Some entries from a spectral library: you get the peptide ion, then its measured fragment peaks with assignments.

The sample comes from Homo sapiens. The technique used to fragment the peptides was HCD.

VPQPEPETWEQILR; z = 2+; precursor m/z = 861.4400
115.087	92	?
120.081	94	?
159.092	97	immonium W
169.134	136	a(2)+
173.129	121	?
175.119	168	y(1)+
197.128	130	b(2)+
198.124	81	PQ-CO internal
199.108	209	PE-CO internal
201.124	165	?
207.113	192	?
208.109	82	?
209.092	66	PE-H2O internal
213.993	96	?
226.119	474	PQ internal
227.103	281	PE internal
255.019	151	?
307.176	152	b(3)-H2O+
314.208	88	?
317.019	77	?
325.187	114	b(3)+
529.346	153	y(4)+
551.284	63	b(5)+
577.304	129	y(9)-H2O++
586.309	228	y(9)++
658.395	145	y(5)+
673.225	66	?
699.361	109	y(11)++
754.382	193	y(12)-H2O++
754.882	213	y(12)-NH3++
844.470	155	y(6)+
886.499	402	?
888.320	91	?
945.515	310	y(7)+
1072.584	61	?
1074.577	71	?
1171.610	821	y(9)+
1300.643	84	y(10)+
1397.710	999	y(11)+
1508.745	121	y(12)-NH3+
Posterior probability: 90%